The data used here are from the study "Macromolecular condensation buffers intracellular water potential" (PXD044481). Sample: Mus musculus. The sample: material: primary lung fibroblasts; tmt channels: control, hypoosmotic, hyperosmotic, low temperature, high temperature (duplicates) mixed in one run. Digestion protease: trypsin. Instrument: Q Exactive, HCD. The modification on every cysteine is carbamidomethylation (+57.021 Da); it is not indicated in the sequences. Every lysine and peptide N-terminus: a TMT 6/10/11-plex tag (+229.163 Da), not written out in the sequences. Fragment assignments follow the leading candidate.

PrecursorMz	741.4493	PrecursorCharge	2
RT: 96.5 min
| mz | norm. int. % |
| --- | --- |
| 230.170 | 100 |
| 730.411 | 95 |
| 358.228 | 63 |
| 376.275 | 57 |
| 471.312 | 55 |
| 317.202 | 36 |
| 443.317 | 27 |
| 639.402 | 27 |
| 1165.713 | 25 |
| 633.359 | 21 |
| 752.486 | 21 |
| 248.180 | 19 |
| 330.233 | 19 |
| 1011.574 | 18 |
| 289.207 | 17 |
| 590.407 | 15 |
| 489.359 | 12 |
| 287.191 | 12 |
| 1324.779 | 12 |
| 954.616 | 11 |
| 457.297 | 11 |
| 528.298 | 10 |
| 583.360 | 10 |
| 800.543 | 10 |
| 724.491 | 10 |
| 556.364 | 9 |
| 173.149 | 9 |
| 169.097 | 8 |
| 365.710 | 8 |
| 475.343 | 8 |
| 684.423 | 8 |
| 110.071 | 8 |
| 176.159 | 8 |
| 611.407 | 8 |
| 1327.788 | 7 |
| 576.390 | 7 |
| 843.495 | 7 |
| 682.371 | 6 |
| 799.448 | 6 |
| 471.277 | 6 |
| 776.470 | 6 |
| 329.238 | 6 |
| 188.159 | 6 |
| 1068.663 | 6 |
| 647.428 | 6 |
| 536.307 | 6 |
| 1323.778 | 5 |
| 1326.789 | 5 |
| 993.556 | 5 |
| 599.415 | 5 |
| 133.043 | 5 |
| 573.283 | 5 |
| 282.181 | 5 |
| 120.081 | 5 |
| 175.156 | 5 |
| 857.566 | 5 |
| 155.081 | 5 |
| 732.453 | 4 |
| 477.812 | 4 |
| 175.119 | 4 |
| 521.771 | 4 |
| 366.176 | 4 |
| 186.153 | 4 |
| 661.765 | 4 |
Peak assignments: y1 +K (376.28) | y2 +C (536.31) | y3 +P (633.36) | y4 +P (730.41) | y5 +L (843.50) | b1 +G (287.19) | b2 +A (358.23) | b3 +I (471.31) | b5 +PA (639.40) | b6 +L (752.49) | a2 (330.23) | a3 (443.32) | a5 (611.41) | a6 (724.49) | internal-PA (169.10) | internal-AIP (282.18) | imm. C(cam) (133.04) | tag ion (230.17)
Top candidate: GAIPALPPCK
Certainty: 99%
Backbone bonds with an ion: 8 of 9
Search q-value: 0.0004
Organism: Mus musculus